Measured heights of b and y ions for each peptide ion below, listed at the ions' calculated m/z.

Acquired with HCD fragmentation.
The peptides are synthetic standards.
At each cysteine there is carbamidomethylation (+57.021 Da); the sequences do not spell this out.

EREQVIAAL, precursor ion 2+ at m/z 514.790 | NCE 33
132.102 83 y1
203.139 66 y2
272.130 5 b4²⁺
274.176 10 y3
286.151 3 b2
321.664 8 b5²⁺
378.206 6 b6²⁺
413.725 3 b7²⁺
543.252 26 b4
642.321 100 b5
755.405 71 b6
826.442 99 b7
897.479 43 b8

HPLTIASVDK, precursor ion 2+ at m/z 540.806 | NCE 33
147.113 56 y1
235.119 100 b2
262.140 60 y2
317.190 3 b6²⁺
348.203 7 b3
361.208 10 y3
410.240 1 b8²⁺
448.240 20 y4
449.251 7 b4
472.277 80 y9²⁺
519.277 26 y5
562.335 5 b5
632.361 15 y6
633.372 12 b6
720.404 10 b7
733.409 53 y7
819.472 3 b8
846.493 40 y8
934.499 10 b9
943.546 77 y9

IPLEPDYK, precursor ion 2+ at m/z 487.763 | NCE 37
147.113 24 y1
211.144 44 b2
261.632 1 y4²⁺
310.176 100 y2
324.228 2 b3
425.203 8 y3
431.221 21 y7²⁺
453.271 5 b4
522.256 81 y4
651.298 17 y5
665.350 2 b6
764.383 27 y6
861.435 14 y7

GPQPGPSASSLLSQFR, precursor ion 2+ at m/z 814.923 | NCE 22
155.081 1 b2
175.119 1 y1
283.140 14 b3
380.193 1 b4
437.214 5 b5
450.246 1 y3
537.278 5 y4
596.820 1 y11²⁺
621.299 1 b7
650.362 1 y5
673.857 100 y13²⁺
692.336 2 b8
737.886 14 y14²⁺
779.368 1 b9
786.412 6 y15²⁺
850.478 1 y7
937.510 4 y8
1008.547 2 y9
1092.568 3 b12
1192.632 7 y11
1249.654 4 y12
1346.706 42 y13

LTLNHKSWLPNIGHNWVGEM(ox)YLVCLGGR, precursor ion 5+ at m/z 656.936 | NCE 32
175.119 14 y1
201.627 1 y4²⁺
215.139 12 b2
232.140 4 y2
281.642 11 y5²⁺
289.162 38 y3
290.166 4 b5²⁺
331.176 6 y6²⁺
402.246 31 y4
469.250 1 y8²⁺
490.769 3 b8²⁺
547.311 18 b9²⁺
562.277 100 y5
575.978 6 b15³⁺
579.325 5 b5
638.004 17 b16³⁺
652.859 3 b11²⁺
661.345 89 y6
671.027 7 b17³⁺
690.034 7 b18³⁺
707.420 2 b6
709.401 3 b12²⁺
733.048 19 b19³⁺
774.429 13 y7
782.060 12 b20³⁺
836.414 3 b21³⁺
863.463 7 b15²⁺
901.449 3 y23³⁺
937.492 6 y8
956.502 6 b16²⁺
980.531 3 b8
1006.037 13 b17²⁺
1034.547 6 b18²⁺
1093.615 9 b9
1099.069 12 b19²⁺
1172.586 12 b20²⁺
1254.118 3 b21²⁺

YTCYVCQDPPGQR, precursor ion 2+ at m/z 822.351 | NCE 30
175.119 3 y1
265.118 4 b2
303.178 1 y2
360.199 2 y3
425.149 12 b3
457.252 7 y4
554.305 100 y5
588.212 6 b4
687.281 5 b5
690.295 2 y11²⁺
797.390 5 y7
847.311 1 b6
957.421 29 y8
1056.489 16 y9
1090.397 2 b8
1219.552 9 y10
1379.583 4 y11
1480.631 1 y12

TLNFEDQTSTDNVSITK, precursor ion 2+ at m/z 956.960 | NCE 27
147.113 20 y1
215.139 48 b2
248.160 83 y2
329.182 76 b3
361.245 31 y3
448.277 98 y4
476.250 28 b4
547.345 11 y5
605.293 18 b5
654.818 1 y12²⁺
661.388 28 y6
719.339 4 y13²⁺
720.320 17 b6
776.415 25 y7
792.873 11 y14²⁺
848.378 12 b7
849.894 17 y15²⁺
877.463 38 y8
949.426 12 b8
964.495 100 y9
1036.458 2 b9
1065.542 99 y10
1193.601 37 y11
1252.533 4 b11
1308.628 98 y12
1366.576 2 b12
1437.670 70 y13
1465.644 11 b13
1552.676 1 b14
1584.739 35 y14
1665.760 2 b15
1698.782 14 y15

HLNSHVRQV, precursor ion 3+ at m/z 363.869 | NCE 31
118.086 6 y1
251.150 61 b2
295.146 17 b5²⁺
319.690 20 y5²⁺
363.206 12 y6²⁺
365.193 20 b3
402.246 82 y3
452.225 23 b4
501.314 100 y4
589.284 11 b5
638.373 18 y5
725.405 19 y6
839.448 13 y7

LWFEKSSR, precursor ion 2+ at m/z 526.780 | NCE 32
175.119 3 y1
239.143 1 y4²⁺
262.151 1 y2
300.171 30 b2
303.664 1 y5²⁺
349.183 9 y3
377.198 21 y6²⁺
447.239 3 b3
470.238 33 y7²⁺
477.278 20 y4
576.282 1 b4
606.321 27 y5
753.389 100 y6
791.409 1 b6
939.468 9 y7

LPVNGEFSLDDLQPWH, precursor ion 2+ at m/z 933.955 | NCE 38
156.077 100 y1
211.144 27 b2
310.213 4 b3
342.156 24 y2
424.255 4 b4
439.209 60 y3
481.277 2 b5
567.267 2 y4
610.320 3 b6
680.352 2 y5
757.388 1 b7
795.378 2 y6
844.420 2 b8
910.405 2 y7
957.504 1 b9
1023.489 1 y8
1072.531 1 b10
1110.521 2 y9
1187.558 3 b11
1257.590 1 y10
1443.654 1 y12
1557.697 1 y13
1656.765 1 y14

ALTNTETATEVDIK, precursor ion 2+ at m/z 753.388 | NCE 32
147.113 26 y1
185.128 73 b2
260.197 56 y2
286.176 23 b3
375.224 35 y3
400.219 3 b4
474.292 28 y4
501.267 8 b5
553.782 1 y10²⁺
603.335 20 y5
630.309 4 b6
704.383 42 y6
717.870 1 y13²⁺
731.357 2 b7
775.420 44 y7
802.394 1 b8
876.467 100 y8
1005.510 65 y9
1106.558 53 y10
1220.600 32 y11
1321.648 25 y12

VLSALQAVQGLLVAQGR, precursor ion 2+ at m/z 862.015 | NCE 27
175.119 3 y1
213.160 14 b2
232.140 23 y2
300.192 9 b3
360.199 22 y3
371.229 30 b4
431.236 73 y4
484.313 24 b5
520.814 1 y10²⁺
530.305 38 y5
556.333 1 y11²⁺
612.372 18 b6
620.362 5 y12²⁺
643.389 35 y6
676.904 4 y13²⁺
683.409 34 b7
712.423 1 y14²⁺
755.939 2 y15²⁺
756.473 14 y7
782.477 22 b8
812.481 2 y16²⁺
813.494 87 y8
910.536 10 b9
941.553 100 y9
967.557 8 b10
1040.621 76 y10
1080.641 12 b11
1111.658 82 y11
1193.725 7 b12
1239.717 72 y12
1292.794 5 b13
1352.801 16 y13
1363.831 3 b14
1423.838 4 y14
1491.889 1 b15
1510.870 7 y15

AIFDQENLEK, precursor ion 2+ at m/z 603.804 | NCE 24
147.113 6 y1
185.128 42 b2
276.155 5 y2
332.197 6 b3
380.695 2 y6²⁺
389.239 3 y3
438.209 1 y7²⁺
447.224 3 b4
503.282 6 y4
511.743 70 y8²⁺
568.285 6 y9²⁺
575.282 2 b5
632.325 9 y5
704.325 1 b6
760.384 16 y6
818.368 1 b7
875.411 37 y7
931.452 1 b8
1022.479 100 y8
1060.495 1 b9
1135.563 1 y9